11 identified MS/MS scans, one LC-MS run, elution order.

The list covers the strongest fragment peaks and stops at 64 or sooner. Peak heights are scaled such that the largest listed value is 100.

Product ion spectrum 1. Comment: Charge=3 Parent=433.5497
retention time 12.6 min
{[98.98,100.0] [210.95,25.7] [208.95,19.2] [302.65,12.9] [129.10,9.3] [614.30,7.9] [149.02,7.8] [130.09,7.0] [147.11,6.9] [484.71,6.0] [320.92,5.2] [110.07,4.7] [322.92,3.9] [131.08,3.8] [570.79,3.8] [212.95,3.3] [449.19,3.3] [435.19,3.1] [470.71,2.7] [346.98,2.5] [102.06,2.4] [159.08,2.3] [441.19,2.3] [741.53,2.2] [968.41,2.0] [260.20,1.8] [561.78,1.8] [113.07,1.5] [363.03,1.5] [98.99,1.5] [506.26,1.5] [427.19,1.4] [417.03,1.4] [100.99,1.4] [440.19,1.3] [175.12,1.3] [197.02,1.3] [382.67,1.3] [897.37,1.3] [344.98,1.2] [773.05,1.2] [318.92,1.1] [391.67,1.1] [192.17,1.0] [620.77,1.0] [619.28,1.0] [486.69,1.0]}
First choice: ASEEEREHAIK
Est. probability: 99%
Close rivals: nothing close
Formula: C53H87N17O21 | Monoisotopic mass: 1297.6262 Da | Backbone bonds with an ion: 6 of 10 | Neutral mass: 1297.627 Da | Order not shown by the fragments: E4-H8
Annotated peaks: 102.06: immonium E; 110.07: immonium H; 129.10: y1-H2O; 130.09: y1-NH3; 131.08: a2; 147.11: y1; 159.08: b2; 260.20: y2; 484.71: b8++; 506.26: y8++; 561.78: y9-H2O++; 570.79: y9++; 614.30: y10++; 968.41: b8

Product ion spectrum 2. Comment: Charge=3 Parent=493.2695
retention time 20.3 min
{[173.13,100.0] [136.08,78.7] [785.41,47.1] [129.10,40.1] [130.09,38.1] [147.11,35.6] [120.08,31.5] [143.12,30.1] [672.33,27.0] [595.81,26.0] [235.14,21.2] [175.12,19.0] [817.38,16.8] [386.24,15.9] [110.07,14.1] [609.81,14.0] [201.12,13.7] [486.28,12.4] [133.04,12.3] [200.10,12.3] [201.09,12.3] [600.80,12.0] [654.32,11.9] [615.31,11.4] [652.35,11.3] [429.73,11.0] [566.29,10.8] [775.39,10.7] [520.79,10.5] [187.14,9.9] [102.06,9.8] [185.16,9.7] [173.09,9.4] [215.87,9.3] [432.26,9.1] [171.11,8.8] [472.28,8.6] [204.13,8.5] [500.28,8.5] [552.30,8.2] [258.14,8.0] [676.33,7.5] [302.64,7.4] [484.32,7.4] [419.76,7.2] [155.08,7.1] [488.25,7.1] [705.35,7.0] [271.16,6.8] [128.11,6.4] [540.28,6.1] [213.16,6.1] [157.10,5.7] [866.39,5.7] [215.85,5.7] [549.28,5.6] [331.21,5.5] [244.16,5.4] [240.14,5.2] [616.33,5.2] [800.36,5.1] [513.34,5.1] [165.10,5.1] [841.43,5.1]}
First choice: VRRPGEYIC(cam)SIK
Est. probability: 90%
Close rivals: nothing close
Formula: C64H108N20O18S | Monoisotopic mass: 1476.7871 Da | Backbone bonds with an ion: 5 of 11 | Neutral mass: 1476.787 Da | Order not shown by the fragments: V1-Y7
Annotated peaks: 102.06: immonium E; 120.08: b2-NH3++; 129.10: y1-H2O; 130.09: y1-NH3; 133.04: immonium C(cam); 136.08: immonium Y; 147.11: y1; 429.73: b7++; 486.28: b8++; 566.29: b9++; 600.80: b10-H2O++; 609.81: b10++; 841.43: b7-NH3
Probable second peptide in the scan: SIGIDNPAAK/2 at m/z 493.27, with 201.12: b2; 258.14: b3; 386.24: y4; 500.28: y5; 615.31: y6; 785.41: y8

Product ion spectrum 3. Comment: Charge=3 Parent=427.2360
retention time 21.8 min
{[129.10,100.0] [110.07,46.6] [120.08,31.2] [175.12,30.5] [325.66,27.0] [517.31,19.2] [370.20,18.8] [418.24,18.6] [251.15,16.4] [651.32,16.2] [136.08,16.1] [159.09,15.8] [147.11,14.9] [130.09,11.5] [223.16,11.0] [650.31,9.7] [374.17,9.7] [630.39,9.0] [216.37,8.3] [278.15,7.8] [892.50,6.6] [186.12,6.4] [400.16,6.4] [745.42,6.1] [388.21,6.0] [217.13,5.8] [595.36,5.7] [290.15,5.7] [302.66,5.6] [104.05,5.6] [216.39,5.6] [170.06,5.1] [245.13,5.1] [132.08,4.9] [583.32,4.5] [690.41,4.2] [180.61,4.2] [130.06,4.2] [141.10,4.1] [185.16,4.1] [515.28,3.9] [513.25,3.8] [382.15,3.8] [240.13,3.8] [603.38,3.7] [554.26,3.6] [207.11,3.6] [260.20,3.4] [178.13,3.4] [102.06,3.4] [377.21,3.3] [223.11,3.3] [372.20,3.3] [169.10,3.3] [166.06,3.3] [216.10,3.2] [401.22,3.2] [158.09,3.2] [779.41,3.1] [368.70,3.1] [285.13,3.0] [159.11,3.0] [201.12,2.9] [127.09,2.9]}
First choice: HLHFDIVKDR
Est. probability: 99%
Close rivals: nothing close
Formula: C58H90N18O15 | Monoisotopic mass: 1278.6833 Da | Backbone bonds with an ion: 8 of 9 | Neutral mass: 1278.686 Da | Order not shown by the fragments: H1-L2
Annotated peaks: 110.07: immonium H; 120.08: immonium F; 158.09: y1-NH3; 175.12: y1; 223.16: a2; 251.15: b2; 285.13: internal HF; 290.15: y2; 325.66: b5++; 370.20: b3-H2O; 388.21: b3; 400.16: internal HFD; 401.22: y3-NH3; 418.24: y3; 513.25: internal LHFD; 515.28: y8++; 517.31: y4; 630.39: y5; 650.31: b5; 745.42: y6
Probable second peptide in the scan: GKWEKPFEMK/3 at m/z 427.22, with 147.11: y1; 186.12: b2; 278.15: y2; 372.20: b3; 554.26: y4; 651.32: y5; 779.41: y6

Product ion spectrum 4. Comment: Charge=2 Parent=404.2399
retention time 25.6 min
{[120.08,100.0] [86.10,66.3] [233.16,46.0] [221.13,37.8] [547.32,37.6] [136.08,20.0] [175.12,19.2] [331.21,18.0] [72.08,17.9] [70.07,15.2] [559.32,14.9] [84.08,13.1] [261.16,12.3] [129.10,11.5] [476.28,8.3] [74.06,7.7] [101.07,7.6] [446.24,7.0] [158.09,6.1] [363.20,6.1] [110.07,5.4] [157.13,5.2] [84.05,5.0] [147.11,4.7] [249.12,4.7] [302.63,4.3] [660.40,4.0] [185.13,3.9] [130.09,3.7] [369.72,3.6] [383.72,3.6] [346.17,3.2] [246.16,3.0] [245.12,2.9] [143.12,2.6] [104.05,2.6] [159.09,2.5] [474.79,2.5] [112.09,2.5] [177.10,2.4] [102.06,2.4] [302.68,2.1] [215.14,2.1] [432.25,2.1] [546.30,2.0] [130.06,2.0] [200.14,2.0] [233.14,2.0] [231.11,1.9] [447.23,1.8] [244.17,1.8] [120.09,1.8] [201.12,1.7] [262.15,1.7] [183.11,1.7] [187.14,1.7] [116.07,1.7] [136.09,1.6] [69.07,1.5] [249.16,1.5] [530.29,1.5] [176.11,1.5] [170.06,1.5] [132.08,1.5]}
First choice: FLALTSR
Est. probability: 99%
Close rivals: nothing close
Formula: C37H62N10O10 | Monoisotopic mass: 806.4650 Da | Backbone bonds with an ion: 6 of 6 | Neutral mass: 806.465 Da | Order not shown by the fragments: none
Annotated peaks: 74.06: immonium T; 86.10: immonium L/I; 112.09: immonium R-NH3; 120.08: immonium F; 157.13: internal LA-CO; 158.09: y1-NH3; 175.12: y1; 185.13: internal LA; 187.14: internal LT-CO; 215.14: internal LT; 233.16: a2; 245.12: y2-NH3; 261.16: b2; 262.15: y2; 346.17: y3-NH3; 363.20: y3; 476.28: y4; 530.29: y5-NH3; 547.32: y5; 660.40: y6

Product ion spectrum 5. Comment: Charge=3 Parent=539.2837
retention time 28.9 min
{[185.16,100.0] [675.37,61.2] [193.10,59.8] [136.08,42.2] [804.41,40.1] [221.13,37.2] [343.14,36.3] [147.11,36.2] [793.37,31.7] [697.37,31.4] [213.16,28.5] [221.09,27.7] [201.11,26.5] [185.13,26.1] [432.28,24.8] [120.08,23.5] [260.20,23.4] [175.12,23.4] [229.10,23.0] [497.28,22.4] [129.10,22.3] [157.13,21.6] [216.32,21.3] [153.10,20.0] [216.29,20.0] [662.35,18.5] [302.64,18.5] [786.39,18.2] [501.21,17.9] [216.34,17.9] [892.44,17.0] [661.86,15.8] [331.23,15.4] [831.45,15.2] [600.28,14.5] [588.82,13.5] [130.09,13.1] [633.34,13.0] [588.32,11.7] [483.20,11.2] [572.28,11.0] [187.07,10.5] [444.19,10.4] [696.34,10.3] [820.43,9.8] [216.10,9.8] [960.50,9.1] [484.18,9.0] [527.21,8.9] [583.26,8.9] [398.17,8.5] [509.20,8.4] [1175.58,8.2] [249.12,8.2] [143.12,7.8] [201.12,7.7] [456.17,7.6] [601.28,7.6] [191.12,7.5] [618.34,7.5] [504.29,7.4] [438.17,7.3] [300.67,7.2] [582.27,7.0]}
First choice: VLPMNTGVEGGETALK
Est. probability: 99%
Close rivals: nothing close
Formula: C69H118N18O24S | Monoisotopic mass: 1614.8287 Da | Backbone bonds with an ion: 10 of 15 | Neutral mass: 1614.829 Da | Order not shown by the fragments: V1-L2, P3-M4, N5-T6, G7-V8, G11-E12
Annotated peaks: 129.10: y1-H2O; 130.09: y1-NH3; 147.11: y1; 185.16: a2; 213.16: b2; 260.20: y2; 300.67: y6-H2O++; 331.23: y3; 343.14: internal PMN; 432.28: y4; 444.19: internal PMNT; 501.21: internal PMNTG; 600.28: internal PMNTGV; 618.34: y6; 675.37: y7; 696.34: b7-NH3; 786.39: y8-H2O; 804.41: y8; 960.50: y10; 1175.58: y12

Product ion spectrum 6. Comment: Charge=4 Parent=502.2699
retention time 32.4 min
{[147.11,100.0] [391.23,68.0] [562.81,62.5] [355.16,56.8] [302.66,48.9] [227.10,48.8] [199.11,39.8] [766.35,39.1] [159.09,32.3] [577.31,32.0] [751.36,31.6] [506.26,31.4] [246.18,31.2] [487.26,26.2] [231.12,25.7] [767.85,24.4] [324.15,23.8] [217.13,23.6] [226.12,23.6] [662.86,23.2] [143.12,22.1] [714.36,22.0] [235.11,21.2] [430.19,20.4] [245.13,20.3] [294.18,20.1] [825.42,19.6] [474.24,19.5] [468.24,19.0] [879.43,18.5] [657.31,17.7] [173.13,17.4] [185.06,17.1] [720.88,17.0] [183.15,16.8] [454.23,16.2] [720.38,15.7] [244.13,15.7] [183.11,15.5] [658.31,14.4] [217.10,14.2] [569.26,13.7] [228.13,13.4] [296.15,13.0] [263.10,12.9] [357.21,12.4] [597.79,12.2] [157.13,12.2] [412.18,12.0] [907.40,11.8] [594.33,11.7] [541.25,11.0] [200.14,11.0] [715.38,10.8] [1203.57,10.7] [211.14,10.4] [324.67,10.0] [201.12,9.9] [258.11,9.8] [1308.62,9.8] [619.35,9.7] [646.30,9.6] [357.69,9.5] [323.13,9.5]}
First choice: LPEQVDSILHRDDEIVK
Est. probability: 99%
Close rivals: nothing close
Formula: C87H144N24O30 | Monoisotopic mass: 2005.0480 Da | Backbone bonds with an ion: 9 of 16 | Neutral mass: 2005.050 Da | Order not shown by the fragments: L1-P2, E3-Q4, H10-I15
Annotated peaks: 147.11: y1; 183.15: a2; 211.14: b2; 246.18: y2; 355.16: internal PEQ; 430.19: internal QVDS; 454.23: internal PEQV; 468.24: b4; 506.26: y8++; 562.81: y9++; 569.26: internal PEQVD; 619.35: y10++; 662.86: y11++; 720.38: y12++; 751.36: b7-H2O; 825.42: y14-NH3++

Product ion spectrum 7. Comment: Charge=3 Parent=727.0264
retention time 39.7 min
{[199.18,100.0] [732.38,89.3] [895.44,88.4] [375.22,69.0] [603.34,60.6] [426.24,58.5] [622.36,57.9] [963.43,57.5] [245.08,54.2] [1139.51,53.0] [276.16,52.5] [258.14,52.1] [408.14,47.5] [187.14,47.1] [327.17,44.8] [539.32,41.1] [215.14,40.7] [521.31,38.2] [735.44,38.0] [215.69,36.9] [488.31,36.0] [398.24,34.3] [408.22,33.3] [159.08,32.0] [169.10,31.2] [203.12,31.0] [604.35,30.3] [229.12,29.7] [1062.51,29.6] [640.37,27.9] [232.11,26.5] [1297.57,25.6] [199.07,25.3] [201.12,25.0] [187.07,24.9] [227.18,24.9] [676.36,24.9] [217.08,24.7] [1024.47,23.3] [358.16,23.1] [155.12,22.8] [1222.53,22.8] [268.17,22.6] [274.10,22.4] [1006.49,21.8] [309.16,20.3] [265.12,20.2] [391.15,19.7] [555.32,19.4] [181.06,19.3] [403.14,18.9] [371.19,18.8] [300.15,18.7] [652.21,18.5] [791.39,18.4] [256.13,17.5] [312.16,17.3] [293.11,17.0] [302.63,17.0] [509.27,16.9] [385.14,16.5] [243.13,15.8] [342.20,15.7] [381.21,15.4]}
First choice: TGPAVLTIESADEYEDIVEK
Est. probability: 99%
Close rivals: nothing close
Formula: C95H151N21O37 | Monoisotopic mass: 2178.0580 Da | Backbone bonds with an ion: 14 of 19 | Neutral mass: 2178.057 Da | Order not shown by the fragments: T1-G2, I8-E9, S10-A11, D12-E13, E19-K20
Annotated peaks: 159.08: b2; 169.10: internal PA; 187.07: internal AD; 187.14: internal LT-CO; 199.07: internal ES-H2O; 201.12: internal DI-CO; 215.14: internal LT; 217.08: internal ES; 229.12: internal DI; 243.13: internal IE; 245.08: internal DE; 256.13: b3; 258.14: y2-H2O; 265.12: internal EY-CO; 268.17: internal PAV; 274.10: internal SAD; 276.16: y2; 293.11: internal EY; 309.16: b4-H2O; 327.17: b4; 342.20: internal IVE; 358.16: internal EDI; 375.22: y3; 398.24: a5; 403.14: internal ESAD; 408.14: internal DEY; 408.22: b5-H2O; 426.24: b5; 488.31: y4; 521.31: b6-H2O; 539.32: b6; 603.34: y5; 622.36: b7-H2O; 640.37: b7; 732.38: y6; 735.44: b8-H2O; 895.44: y7; 1139.51: y9; 1297.57: y11

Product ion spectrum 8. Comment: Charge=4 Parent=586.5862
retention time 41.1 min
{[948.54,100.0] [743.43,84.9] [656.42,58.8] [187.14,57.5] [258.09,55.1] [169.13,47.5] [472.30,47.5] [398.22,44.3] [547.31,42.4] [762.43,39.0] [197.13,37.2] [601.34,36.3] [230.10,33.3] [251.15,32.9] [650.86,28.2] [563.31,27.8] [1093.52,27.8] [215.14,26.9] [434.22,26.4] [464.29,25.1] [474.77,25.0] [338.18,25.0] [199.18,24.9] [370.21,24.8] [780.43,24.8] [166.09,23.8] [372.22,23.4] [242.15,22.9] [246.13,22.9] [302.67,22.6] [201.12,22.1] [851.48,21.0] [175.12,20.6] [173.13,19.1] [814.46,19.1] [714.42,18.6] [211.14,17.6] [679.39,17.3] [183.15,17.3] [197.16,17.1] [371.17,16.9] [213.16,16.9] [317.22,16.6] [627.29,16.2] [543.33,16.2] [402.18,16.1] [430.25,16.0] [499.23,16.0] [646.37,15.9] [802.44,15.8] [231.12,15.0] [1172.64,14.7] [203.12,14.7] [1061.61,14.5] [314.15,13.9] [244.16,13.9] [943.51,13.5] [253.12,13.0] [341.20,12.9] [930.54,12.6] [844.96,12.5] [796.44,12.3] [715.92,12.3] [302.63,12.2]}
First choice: KMVLLAPC(cam)LQQLPHLHFGLK
Est. probability: 99%
Close rivals: nothing close
Formula: C109H179N29O24S2 | Monoisotopic mass: 2342.3119 Da | Backbone bonds with an ion: 10 of 19 | Neutral mass: 2342.316 Da | Order not shown by the fragments: K1-L4, L5-A6, P7-C8, L9-Q11, G18-K20
Annotated peaks: 201.12: y5+++; 317.22: y3; 341.20: b3-H2O; 370.21: internal LQQ; 371.17: internal PC(cam)L; 398.22: internal LHF; 402.18: internal C(cam)LQ; 464.29: y4; 472.30: b4; 474.77: y8++; 499.23: internal PC(cam)LQ; 563.31: y14+++; 601.34: y5; 627.29: internal PC(cam)LQQ; 650.86: y11-NH3++; 656.42: b6; 714.42: y6; 715.92: y12++; 851.48: y7; 948.54: y8; 1061.61: y9; 1172.64: y10-NH3

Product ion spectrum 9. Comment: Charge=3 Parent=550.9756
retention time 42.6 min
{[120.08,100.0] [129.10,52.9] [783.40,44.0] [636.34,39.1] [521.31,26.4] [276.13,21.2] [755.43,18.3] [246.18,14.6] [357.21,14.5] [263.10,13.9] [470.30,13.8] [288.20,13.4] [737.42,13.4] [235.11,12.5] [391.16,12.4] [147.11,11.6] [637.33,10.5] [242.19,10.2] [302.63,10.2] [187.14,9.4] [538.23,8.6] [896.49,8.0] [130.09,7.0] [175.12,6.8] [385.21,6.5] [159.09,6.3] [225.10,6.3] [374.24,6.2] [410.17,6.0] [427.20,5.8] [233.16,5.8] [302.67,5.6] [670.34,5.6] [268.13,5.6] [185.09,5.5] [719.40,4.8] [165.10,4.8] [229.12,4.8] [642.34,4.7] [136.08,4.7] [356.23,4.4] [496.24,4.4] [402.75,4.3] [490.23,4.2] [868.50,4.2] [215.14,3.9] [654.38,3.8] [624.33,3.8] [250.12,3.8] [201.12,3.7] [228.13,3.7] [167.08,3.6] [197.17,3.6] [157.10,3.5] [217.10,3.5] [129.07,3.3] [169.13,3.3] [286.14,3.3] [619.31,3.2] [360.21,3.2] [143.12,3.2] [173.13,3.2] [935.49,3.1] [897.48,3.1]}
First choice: IKIDPSTLFDFQVK
Est. probability: 99%
Close rivals: nothing close
Formula: C78H123N17O22 | Monoisotopic mass: 1649.9029 Da | Backbone bonds with an ion: 10 of 13 | Neutral mass: 1649.905 Da | Order not shown by the fragments: I1-K2, I3-D4, P5-S6
Annotated peaks: 120.08: immonium F; 129.10: y1-H2O; 130.09: y1-NH3; 147.11: y1; 157.10: internal PS-CO; 167.08: internal PS-H2O; 169.13: b3-H2O++; 185.09: internal PS; 187.14: internal TL-CO; 201.12: internal ID-CO; 215.14: internal TL; 228.13: internal QV; 229.12: internal ID; 235.11: internal FD-CO; 242.19: b2; 246.18: y2; 263.10: internal FD; 268.13: internal PST-H2O; 276.13: internal FQ; 286.14: internal PST; 356.23: y3-H2O; 357.21: y3-NH3; 374.24: y3; 391.16: internal DFQ; 410.17: internal FDF; 470.30: b4; 490.23: internal DFQV; 521.31: y4; 538.23: internal FDFQ; 619.31: y5-NH3; 636.34: y5; 654.38: b6; 737.42: b7-H2O; 755.43: b7; 783.40: y6; 868.50: b8; 896.49: y7

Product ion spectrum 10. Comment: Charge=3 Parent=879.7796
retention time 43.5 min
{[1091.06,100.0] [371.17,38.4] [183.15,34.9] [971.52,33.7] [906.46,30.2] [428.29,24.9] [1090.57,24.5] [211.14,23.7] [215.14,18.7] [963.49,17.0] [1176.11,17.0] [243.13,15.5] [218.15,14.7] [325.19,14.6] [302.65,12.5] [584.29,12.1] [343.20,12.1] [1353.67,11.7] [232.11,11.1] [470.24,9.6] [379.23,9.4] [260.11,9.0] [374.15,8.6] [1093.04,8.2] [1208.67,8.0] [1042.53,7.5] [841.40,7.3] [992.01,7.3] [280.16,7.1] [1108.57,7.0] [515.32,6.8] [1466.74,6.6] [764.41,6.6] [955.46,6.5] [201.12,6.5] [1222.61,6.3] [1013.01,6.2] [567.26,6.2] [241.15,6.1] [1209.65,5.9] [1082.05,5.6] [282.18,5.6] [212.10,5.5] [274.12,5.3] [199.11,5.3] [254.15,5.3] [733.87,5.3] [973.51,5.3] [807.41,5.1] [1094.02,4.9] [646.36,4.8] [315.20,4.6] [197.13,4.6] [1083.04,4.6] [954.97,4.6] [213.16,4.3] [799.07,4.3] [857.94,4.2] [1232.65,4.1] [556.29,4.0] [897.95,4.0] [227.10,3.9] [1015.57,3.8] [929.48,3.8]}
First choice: IEPLC(cam)VNPTFIMNHPEVMSPLAK
Est. probability: 99%
Close rivals: nothing close
Formula: C118H189N29O33S3 | Monoisotopic mass: 2636.3165 Da | Backbone bonds with an ion: 16 of 22 | Neutral mass: 2636.317 Da | Order not shown by the fragments: I1-E2, P3-L4, P15-V17, P20-L21, A22-K23
Annotated peaks: 201.12: y2-NH3; 215.14: a2; 218.15: y2; 243.13: b2; 282.18: internal PLA; 371.17: internal PLC(cam); 374.15: internal C(cam)VN; 428.29: y4; 470.24: internal PLC(cam)V; 515.32: y5; 584.29: internal PLC(cam)VN; 646.36: y6; 733.87: y13++; 799.07: y21+++; 807.41: y14++; 857.94: y15++; 897.95: y16-NH3++; 906.46: y16++; 954.97: y17-NH3++; 963.49: y17++; 971.52: y9; 1013.01: y18++; 1090.57: y10-H2O; 1093.04: y19++; 1108.57: y10; 1222.61: y11; 1353.67: y12; 1466.74: y13

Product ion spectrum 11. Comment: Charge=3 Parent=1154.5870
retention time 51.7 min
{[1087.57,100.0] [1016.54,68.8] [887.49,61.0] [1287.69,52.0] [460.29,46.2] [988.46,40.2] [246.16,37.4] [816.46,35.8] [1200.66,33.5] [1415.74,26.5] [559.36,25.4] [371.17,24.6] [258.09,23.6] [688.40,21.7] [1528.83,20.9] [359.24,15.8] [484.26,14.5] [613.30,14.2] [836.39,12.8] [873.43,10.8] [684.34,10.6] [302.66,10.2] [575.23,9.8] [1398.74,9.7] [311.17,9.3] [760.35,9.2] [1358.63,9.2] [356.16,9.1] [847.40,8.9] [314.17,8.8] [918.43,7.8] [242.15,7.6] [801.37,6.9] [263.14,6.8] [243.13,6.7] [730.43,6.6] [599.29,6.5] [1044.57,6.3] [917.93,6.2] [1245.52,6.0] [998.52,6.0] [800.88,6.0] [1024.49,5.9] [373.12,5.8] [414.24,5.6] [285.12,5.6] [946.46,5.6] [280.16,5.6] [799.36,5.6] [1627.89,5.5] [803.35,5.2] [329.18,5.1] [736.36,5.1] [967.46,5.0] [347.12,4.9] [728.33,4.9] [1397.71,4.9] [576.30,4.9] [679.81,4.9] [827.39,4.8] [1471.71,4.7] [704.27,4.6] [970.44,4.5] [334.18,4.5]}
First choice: GKVESGSDLDPC(cam)ILEAYVLQSLAEAQEVTIAR
Est. probability: 99%
Close rivals: nothing close
Formula: C149H245N39O53S | Monoisotopic mass: 3460.7396 Da | Backbone bonds with an ion: 22 of 31 | Neutral mass: 3460.739 Da | Order not shown by the fragments: G1-E4, S5-D8, P11-I13, A31-R32
Annotated peaks: 242.15: internal LQ; 243.13: internal LE; 246.16: y2; 258.09: internal PC(cam); 263.14: internal YV; 311.17: internal LQS-H2O; 314.17: internal LEA; 329.18: internal LQS; 334.18: internal AYV; 347.12: internal SGSD; 359.24: y3; 371.17: internal PC(cam)I; 373.12: internal DPC(cam); 414.24: b4; 460.29: y4; 484.26: internal PC(cam)IL; 559.36: y5; 613.30: internal PC(cam)ILE; 679.81: b13++; 684.34: internal PC(cam)ILEA; 688.40: y6; 736.36: b14++; 760.35: b8; 800.88: b15++; 816.46: y7; 827.39: b16-H2O++; 836.39: b16++; 873.43: b9; 887.49: y8; 917.93: b17++; 918.43: b17++ isotope; 967.46: b18++; 970.44: b10-H2O; 988.46: b10; 998.52: y9-H2O; 1016.54: y9; 1087.57: y10; 1200.66: y11; 1287.69: y12; 1358.63: b13; 1415.74: y13; 1471.71: b14; 1528.83: y14; 1627.89: y15

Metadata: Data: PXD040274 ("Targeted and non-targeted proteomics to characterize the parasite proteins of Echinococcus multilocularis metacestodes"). The sample under study is from Echinococcus multilocularis. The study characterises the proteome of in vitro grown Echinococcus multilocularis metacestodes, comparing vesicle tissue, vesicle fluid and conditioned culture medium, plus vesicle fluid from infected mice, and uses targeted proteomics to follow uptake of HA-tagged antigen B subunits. Vesicle tissue lysed in 8 M urea, reduced, alkylated, short SDS-PAGE, lane cut into five slices, in-gel trypsin digestion; nanoLC C18 40-min gradient on Q Exactive, data-dependent top-10 label-free acquisition. Sample conditions: material: metacestode vesicle tissue; method: nanoLC C18, Q Exactive, data-dependent label-free. Enzyme used for proteolysis: trypsin. Fragmentation method: HCD.